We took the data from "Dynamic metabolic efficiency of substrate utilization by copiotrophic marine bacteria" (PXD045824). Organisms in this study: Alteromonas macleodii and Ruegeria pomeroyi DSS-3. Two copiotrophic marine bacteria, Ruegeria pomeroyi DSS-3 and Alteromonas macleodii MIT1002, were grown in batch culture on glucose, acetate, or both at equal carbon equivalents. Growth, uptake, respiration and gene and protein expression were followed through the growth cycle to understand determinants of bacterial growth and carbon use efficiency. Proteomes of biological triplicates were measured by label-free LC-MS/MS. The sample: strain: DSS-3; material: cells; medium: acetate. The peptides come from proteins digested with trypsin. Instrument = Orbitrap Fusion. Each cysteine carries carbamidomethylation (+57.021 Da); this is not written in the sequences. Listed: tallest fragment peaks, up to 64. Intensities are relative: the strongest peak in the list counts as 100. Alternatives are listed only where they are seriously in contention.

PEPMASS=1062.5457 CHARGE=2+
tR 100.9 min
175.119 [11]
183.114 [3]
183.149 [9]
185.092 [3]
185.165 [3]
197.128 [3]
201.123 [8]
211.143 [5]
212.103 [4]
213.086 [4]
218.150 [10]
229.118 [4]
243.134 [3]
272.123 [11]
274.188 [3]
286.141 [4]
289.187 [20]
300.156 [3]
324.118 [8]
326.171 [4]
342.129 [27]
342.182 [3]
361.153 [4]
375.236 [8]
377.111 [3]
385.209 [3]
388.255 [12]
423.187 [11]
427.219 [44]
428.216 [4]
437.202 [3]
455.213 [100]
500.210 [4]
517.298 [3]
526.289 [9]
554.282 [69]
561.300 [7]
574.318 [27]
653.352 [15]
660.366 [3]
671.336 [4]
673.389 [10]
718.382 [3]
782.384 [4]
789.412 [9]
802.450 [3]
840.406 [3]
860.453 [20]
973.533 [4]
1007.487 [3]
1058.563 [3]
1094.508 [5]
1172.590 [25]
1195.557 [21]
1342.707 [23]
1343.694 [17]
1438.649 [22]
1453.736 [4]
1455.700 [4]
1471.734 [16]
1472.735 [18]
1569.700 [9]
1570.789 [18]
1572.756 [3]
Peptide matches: {"(pyro)-QTEIVVEGIDQQQVGEVAAK": "99%"}
Chemical formula: C91H150N24O34 | Calculated monoisotopic mass: 2123.0746 Da | Share of listed intensity explained: 62% | Bond coverage: 12 of 19 | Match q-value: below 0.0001 | Source protein: Large ribosomal subunit protein uL6 (rplF, Q5LW43) | Organism: Ruegeria pomeroyi | Measured neutral mass: 2123.077 Da | Residues the ladder does not order: Q1-T2, E7-I9, D10-Q13, A19-K20
Annotation: a(2)+ (185.09), y(2)-NH3+ (201.12), b(2)+ (213.09), y(2)+ (218.15), internal VE (229.12), internal EI (243.13), internal VEG (286.14), y(3)+ (289.19), internal EGI (300.16), b(3)-H2O+ (324.12), b(3)+ (342.13), internal VVEG (385.21), y(4)+ (388.26), a(4)+ (427.22), b(4)-H2O+ (437.20), b(4)+ (455.21), internal DQQQ (500.21), y(5)+ (517.30), a(5)+ (526.29), b(5)+ (554.28), y(6)+ (574.32), b(6)+ (653.35), y(7)+ (673.39), y(11)+ (1172.59), y(14)-H2O+ (1453.74), y(14)+ (1471.73), y(14)+ isotope (1472.74)